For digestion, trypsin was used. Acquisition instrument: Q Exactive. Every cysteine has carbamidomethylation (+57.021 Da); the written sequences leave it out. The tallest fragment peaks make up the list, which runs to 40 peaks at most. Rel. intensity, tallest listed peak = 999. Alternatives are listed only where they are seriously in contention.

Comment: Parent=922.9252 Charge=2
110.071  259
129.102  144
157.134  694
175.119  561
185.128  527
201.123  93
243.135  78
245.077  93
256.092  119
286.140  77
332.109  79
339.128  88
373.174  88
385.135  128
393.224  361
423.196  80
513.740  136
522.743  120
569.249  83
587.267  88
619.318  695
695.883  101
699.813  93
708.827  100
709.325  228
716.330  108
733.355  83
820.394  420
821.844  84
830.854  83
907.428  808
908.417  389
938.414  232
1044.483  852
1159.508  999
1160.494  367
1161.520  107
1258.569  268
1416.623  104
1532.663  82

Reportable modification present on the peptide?
No, none.

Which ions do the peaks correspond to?
* 110.071 = imm H
* 157.134 = a2
* 175.119 = y1
* 185.128 = b2
* 243.135 = LE internal
* 245.077 = ED internal
* 286.140 = AVD internal
* 332.109 = EDS internal
* 393.224 = y3
* 423.196 = AVDH internal
* 513.740 = y9-H2O²⁺
* 522.743 = y9²⁺
* 569.249 = b6-H2O
* 587.267 = b6
* 619.318 = y5
* 699.813 = y13-H2O²⁺
* 708.827 = y13²⁺
* 716.330 = y6-NH3
* 733.355 = y6
* 820.394 = y7
* 821.844 = y15-H2O²⁺
* 830.854 = y15²⁺
* 907.428 = y8
* 938.414 = b9
* 1044.483 = y9
* 1159.508 = y10
* 1258.569 = y11
* 1416.623 = y13

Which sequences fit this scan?
ALEDSAVDHSSNPEAFR (prob. 0.99)